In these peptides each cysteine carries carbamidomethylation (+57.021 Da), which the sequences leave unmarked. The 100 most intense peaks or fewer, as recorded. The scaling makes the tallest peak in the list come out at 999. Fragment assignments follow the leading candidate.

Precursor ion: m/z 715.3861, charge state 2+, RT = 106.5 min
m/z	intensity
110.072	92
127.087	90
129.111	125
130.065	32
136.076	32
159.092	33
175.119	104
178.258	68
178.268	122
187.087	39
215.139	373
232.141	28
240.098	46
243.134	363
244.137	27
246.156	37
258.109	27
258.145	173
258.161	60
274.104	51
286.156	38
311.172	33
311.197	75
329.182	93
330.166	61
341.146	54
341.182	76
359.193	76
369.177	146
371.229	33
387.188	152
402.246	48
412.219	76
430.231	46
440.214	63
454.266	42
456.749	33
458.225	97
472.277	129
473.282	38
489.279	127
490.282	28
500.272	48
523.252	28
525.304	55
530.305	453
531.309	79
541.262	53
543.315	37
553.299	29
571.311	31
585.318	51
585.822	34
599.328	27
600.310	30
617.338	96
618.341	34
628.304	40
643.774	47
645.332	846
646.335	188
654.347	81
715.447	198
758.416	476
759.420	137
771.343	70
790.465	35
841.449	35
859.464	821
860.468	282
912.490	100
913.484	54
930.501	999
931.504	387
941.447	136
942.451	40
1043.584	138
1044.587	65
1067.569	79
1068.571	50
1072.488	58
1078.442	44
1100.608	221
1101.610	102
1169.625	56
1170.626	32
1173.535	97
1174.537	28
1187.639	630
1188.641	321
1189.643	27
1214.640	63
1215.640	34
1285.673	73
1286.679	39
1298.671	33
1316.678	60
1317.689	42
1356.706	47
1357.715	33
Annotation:
ion	m/z
y1 +R	175.119
y2 +A	246.156
y5 +GNL	530.305
y6 +N[Deamidated]	645.332
y7 +I	758.416
y8 +T	859.464
y8++	430.231
y9 +A	930.501
y10 +L	1043.584
y11 +G	1100.608
y12 +S	1187.639
y13 +E	1316.678
b2 +IE	243.134
b3 +S	330.166
b4 +G	387.188
b5 +L	500.272
b6 +A	571.311
y6-NH3	628.304
y8-H2O	841.449
y9-H2O	912.490
y9-H2O++	456.749
y12-H2O	1169.625
y12-H2O++	585.318
y13-H2O	1298.671
b4-H2O	369.177
b6-H2O	553.299
b7-H2O	654.347
a2	215.139
a4	359.193
a5	472.277
a6	543.315
int. SGL	258.145
int. ESG	274.104
int. SGLA	329.182
b2 iso1	244.137
a5 iso1	473.282
y5 iso1	531.309
y12-H2O++ iso1	585.822
y6 iso1	646.335
y7 iso1	759.420
y8 iso1	860.468
y9 iso1	931.504
y10 iso1	1044.587
y11 iso1	1101.610
y12-H2O iso1	1170.626
y12 iso1	1188.641
y12 iso2	1189.643
y13 iso1	1317.689
Proposed sequence: IESGLATIN[Deamidated]GNLAR
Confidence in the match: very strong
Elemental formula: C60H104N18O22; Monoisotopic mass: 1428.7573 Da; Error: +0.3 ppm; Bond coverage: 11 of 13; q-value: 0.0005; Protein: 3-hydroxybutyryl-CoA dehydrogenase protein (hbdA, Q2K3P4); Protein's organism: Rhizobium etli

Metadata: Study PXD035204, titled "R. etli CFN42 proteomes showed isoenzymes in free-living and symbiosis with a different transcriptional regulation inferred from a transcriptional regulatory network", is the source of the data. organism=Rhizobium etli CFN 42. The protease used was trypsin. The mass spectrometer used was LTQ, with HCD as the fragmentation method.